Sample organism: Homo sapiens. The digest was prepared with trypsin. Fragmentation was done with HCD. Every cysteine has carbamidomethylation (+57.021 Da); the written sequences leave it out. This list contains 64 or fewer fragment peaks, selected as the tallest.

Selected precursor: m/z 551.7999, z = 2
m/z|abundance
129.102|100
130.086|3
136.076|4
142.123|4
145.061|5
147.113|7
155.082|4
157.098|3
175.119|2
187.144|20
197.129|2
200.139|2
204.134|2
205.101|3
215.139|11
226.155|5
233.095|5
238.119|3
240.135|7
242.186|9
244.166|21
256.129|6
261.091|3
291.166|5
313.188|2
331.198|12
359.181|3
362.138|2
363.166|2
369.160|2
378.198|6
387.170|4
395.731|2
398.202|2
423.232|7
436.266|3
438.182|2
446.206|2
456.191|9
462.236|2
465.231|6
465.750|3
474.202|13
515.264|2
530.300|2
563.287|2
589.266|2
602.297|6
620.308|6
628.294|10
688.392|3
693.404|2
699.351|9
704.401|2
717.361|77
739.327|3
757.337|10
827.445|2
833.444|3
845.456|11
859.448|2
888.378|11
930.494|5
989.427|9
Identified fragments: y1 +K (147.113), y2 +P (244.166), y3 +S (331.198), y4 +M (462.236), y5 +T (563.287), y6 +G (620.308), y7 +P (717.361), y7++ (359.181), y8 +K (845.456), y8++ (423.232), b1 +(carb)-T (145.061), y1-H2O (129.102), y1-NH3 (130.086), y2-H2O (226.155), y3-H2O (313.188), y6-H2O (602.297), y7-H2O (699.351), y8-H2O (827.445), b2-H2O (240.135), int(PGT-H2O) (238.119), int(PGT) (256.129), int(PGTM) (387.170), int(PGTMS) (474.202)
Peptide call: (carb)-TLKPGTMSPK
Chance of being right: 0.99
Modified residues: carbamylation on the N-terminus | Elemental formula: C47H83N13O15S | Theoretical neutral mass: 1101.5852 Da | Precursor mass error: +0.0 ppm | Bonds covered: 9 of 9 | From protein: Tyrosine-protein kinase Fgr (FGR, P09769) | Location: 292-301 | Organism: Homo sapiens | Observed mass: 1101.585 Da | Residues whose order the peaks leave open: none